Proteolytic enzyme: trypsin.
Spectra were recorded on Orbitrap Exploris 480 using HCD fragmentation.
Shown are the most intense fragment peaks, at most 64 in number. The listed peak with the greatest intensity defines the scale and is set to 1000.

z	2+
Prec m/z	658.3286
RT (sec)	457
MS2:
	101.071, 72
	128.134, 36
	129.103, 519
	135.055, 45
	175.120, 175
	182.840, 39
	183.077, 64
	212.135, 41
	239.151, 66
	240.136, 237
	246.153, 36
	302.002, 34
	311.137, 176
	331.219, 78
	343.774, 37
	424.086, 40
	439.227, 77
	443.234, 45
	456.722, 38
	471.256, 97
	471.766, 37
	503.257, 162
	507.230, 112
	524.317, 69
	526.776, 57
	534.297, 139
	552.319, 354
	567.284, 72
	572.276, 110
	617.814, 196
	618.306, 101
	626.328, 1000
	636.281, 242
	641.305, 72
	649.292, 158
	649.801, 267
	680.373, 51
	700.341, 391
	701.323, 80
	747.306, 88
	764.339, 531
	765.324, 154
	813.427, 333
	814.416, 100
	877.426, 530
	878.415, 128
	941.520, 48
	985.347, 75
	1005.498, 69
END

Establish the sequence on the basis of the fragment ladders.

Precursor m/z 658.3286 at 2+ works out to 1314.643 Da neutral mass.

y ions: C-terminus first, starting mass water plus a proton (19.018):
y1 175.120: +156.102 = R
y2 246.153: +71.033 = A
y4 507.230: +261.077 = a gap consistent with M(+15.99) + N
y5 636.281: +129.051 = E
y6 764.339: +128.058 = Q
y7 877.426: +113.087 = L/I
Step from the final y ion to the whole peptide (MH+): 438.22 = a gap (residues unknown)

b series from the N-terminal end, starting value H+ (1.007):
b(n) 183.077: +182.070 = a gap (residues unknown)
b(n) 311.137: +128.060 = Q
b(n) 439.227: +128.090 = K
b(n) 552.319: +113.092 = L/I
b(n) 680.373: +128.054 = Q

Putting the steps together: [182.070 Da]QKLQE[261.077 Da]AR. This is not a full sequence. L stands for leucine or isoleucine, which have the same mass.

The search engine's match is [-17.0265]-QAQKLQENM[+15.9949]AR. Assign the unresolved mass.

182.070 = [-17.0265]-QA (calculated 182.069)
261.077 = NM[+15.9949] (calculated 261.078)
Its calculated mass is 1314.635 Da, and the precursor gives 1314.643.

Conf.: 0.99
Fragment matches: y1 = 175.120, y2 = 246.153, y4 = 507.230, y5 = 636.281, y6 = 764.339, y7 = 877.426, y8 = 1005.498, y8(2+) = 503.257, y9(2+) = 567.284, b2 = 183.077, b3 = 311.137, b4 = 439.227, b5 = 552.319, b6 = 680.373, y4-CH4SO = 443.234, y5-CH4SO = 572.276, y6-CH4SO = 700.341, y6-NH3 = 747.306, y7-CH4SO = 813.427, y8-CH4SO = 941.520, b5-H2O = 534.297, a5 = 524.317, precursor-CH4SO(2+) = 626.328, precursor-NH3(2+) = 649.801, imm Q = 101.071